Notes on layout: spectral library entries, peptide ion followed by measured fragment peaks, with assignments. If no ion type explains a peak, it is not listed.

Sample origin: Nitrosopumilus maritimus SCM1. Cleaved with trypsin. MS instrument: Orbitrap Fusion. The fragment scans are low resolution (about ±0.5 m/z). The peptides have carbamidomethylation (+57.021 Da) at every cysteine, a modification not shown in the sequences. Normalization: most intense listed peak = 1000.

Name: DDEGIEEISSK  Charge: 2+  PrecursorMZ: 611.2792
129.14;165 [y1-18]
147.10;148 [y1]
203.08;389 [a2]
213.08;69 [b2-18]
231.06;605 [b2]
234.20;178 [y2]
321.24;488 [y3]
342.10;98 [b3-18]
360.14;168 [b3]
399.15;212 [b4-18]
417.17;363 [b4]
418.13;47 [b4 M+1]
434.32;322 [y4]
435.27;54 [y4 M+1]
502.22;100 [a5]
512.22;71 [b5-18]
563.35;335 [y5]
564.37;81 [y5 M+1]
602.41;58 [p-18^2+]
674.39;203 [y6-18]
692.38;1000 [y6]
693.40;322 [y6 M+1]
787.35;54 [y7-18]
805.44;196 [y7]
806.46;125 [y7 M+1]
844.50;52 [y8-18]
862.48;852 [y8]
863.48;433 [y8 M+1]
973.53;132 [y9-18]
991.51;237 [y9]
992.47;141 [y9 M+1]
Est. probability: 99%

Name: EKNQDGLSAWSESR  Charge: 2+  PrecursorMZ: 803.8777
240.16;463 [b2-18]
258.06;203 [b2]
262.09;224 [y2]
372.19;334 [b3]
478.36;406 [y4]
587.30;229 [a5]
794.88;1000 [p-18^2+]
822.41;724 [y7]
992.48;991 [y9]
993.59;347 [y9 M+1]
1107.56;866 [y10]
1235.57;432 [y11]
1349.61;459 [y12]
1350.74;192 [y12 M+1]
Est. probability: 99%

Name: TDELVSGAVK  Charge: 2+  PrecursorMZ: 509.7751
129.17;572 [y1-18]
147.13;210 [y1]
189.14;419 [a2]
217.14;962 [b2]
231.14;235 [y5^2+]
246.22;210 [y2]
328.22;177 [b3-18 or y7-18^2+]
346.17;610 [b3]
374.30;187 [y4]
431.25;126 [a4]
444.30;274 [y5-17]
461.33;762 [y5]
462.35;188 [y5 M+1]
500.83;245 [p-18^2+]
560.42;1000 [y6]
561.34;340 [y6 M+1]
673.46;714 [y7]
674.41;337 [y7 M+1]
784.56;122 [y8-18]
802.55;887 [y8]
803.48;441 [y8 M+1]
917.50;277 [y9]
918.46;144 [y9 M+1]
Est. probability: 99%

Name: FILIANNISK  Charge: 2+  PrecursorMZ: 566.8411
129.15;180 [y1-18]
233.20;1000 [a2]
234.14;179 [y2]
261.17;529 [b2]
288.23;432 [y5^2+]
329.23;62 [y3-18]
374.22;143 [b3]
557.38;96 [y5-18]
575.34;123 [y5]
646.39;599 [y6]
647.40;147 [y6 M+1]
759.52;610 [y7]
760.44;180 [y7 M+1]
872.60;919 [y8]
Est. probability: 99%